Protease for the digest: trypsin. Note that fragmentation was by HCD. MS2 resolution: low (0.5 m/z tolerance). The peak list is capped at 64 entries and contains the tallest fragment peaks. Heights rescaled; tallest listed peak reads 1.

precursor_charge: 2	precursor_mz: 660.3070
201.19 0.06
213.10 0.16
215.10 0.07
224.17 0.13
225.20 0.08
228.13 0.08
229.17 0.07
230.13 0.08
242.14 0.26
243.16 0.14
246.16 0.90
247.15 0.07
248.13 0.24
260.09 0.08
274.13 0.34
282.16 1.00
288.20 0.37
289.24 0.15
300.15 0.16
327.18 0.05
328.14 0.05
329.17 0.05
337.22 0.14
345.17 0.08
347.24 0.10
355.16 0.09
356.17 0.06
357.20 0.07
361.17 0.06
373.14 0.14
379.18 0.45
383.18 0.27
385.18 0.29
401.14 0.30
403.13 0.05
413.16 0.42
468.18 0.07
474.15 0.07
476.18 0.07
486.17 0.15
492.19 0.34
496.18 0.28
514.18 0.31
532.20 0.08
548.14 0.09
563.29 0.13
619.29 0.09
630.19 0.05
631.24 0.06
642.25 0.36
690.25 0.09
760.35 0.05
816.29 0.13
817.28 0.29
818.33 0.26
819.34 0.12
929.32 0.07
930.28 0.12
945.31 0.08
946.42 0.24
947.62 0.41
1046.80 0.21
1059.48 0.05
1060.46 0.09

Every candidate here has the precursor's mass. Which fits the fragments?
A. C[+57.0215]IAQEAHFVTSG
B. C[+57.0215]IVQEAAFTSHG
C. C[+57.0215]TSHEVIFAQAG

Best fit: B
Matches (b and y ions) = 3 for A, 14 for B and 2 for C.

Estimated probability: 0.99
Assignments:
mz,ion
213.10,y2
246.16,a2
274.13,b2
282.16,y3-H2O
300.15,y3
345.17,a3
355.16,b3-H2O
373.14,b3
383.18,y4-H2O
401.14,y4
474.15,y9 2+
548.14,y5
619.29,y6
630.19,b5
690.25,y7
819.34,y8
947.62,y9